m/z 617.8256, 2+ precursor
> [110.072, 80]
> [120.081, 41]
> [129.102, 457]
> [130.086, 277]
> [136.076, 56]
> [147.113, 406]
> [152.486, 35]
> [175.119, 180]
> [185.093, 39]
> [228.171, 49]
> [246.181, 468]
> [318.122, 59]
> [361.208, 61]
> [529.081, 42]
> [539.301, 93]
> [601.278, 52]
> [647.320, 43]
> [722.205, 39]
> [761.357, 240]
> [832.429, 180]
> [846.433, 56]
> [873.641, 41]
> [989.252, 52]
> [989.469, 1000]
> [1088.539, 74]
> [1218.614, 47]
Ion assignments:
* 147.113 = y1 +K
* 246.181 = y2 +V
* 361.208 = y3 +D
* 539.301 = y9++
* 647.320 = b5
* 761.357 = b6 +N
* 989.469 = b8 +LD
* 1088.539 = b9 +V
* 129.102 = y1-H2O
* 130.086 = y1-NH3
* 228.171 = y2-H2O
* 120.081 = imm(F)
Call: [+42.0106]-DRFSVNLDVK
Reliability: 0.75
Lower-ranked matches: another sequence or form, probability 0.25

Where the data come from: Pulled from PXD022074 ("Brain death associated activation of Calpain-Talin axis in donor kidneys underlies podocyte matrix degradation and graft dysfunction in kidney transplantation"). Organism of origin: Homo sapiens. The protein sample was treated with trypsin for digestion. These spectra were measured on Q Exactive HF.